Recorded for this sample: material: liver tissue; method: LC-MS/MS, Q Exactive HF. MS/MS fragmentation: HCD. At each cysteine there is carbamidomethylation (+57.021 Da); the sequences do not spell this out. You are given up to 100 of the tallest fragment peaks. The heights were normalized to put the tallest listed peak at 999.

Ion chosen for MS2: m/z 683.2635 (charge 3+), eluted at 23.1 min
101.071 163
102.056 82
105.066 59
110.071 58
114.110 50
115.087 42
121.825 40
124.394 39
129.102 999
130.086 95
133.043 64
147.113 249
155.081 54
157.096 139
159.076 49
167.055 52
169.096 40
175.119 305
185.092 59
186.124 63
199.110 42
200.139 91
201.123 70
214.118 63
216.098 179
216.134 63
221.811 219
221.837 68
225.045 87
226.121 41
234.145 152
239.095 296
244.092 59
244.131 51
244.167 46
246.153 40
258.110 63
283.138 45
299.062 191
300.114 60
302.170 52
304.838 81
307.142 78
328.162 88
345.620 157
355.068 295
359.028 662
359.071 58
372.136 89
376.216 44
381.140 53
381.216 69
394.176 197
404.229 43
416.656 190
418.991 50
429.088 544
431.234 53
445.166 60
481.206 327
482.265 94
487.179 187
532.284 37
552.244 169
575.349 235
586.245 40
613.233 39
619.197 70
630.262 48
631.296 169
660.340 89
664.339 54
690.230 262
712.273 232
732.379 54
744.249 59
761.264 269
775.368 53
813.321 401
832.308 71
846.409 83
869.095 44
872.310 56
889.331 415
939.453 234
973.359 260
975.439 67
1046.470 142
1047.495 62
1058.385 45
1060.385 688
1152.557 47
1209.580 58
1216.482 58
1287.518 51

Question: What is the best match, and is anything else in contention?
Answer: {"PNCSCAAAGVSCTCASSCK": "99%"}

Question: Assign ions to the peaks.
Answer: y1-H2O (129.102) | y9 (1060.385) | b9 (889.331) | y7 (813.321) | y4 (481.206) | b7 (761.264) | b6 (690.230) | y8 (973.359) | y1 (147.113) | y6 (712.273) | y3 (394.176) | y8 2+ (487.179) | y5 (552.244) | y1-NH3 (130.086) | b3 (372.136) | y2 (307.142) | b8 (832.308) | b5 (619.197) | immonium C(cam) (133.043) | int. AAA (214.118) | b7-NH3 (744.249) | y11 (1216.482) | b9-NH3 (872.310) | y12 (1287.518) | int. GVS (244.131) | b11-NH3 (1058.385) | int. GVS-H2O (226.121)

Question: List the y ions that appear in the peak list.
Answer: y1, y2, y3, y4, y5, y6, y7, y8, y9, y11 and y12.

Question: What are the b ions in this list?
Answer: b3, b5, b6, b7, b8 and b9.

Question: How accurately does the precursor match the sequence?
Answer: The deviation from the calculated m/z of 683.2635 is 0.0 ppm.

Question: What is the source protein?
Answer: Metallothionein-1G (MT1G, P13640), residues 3 to 21.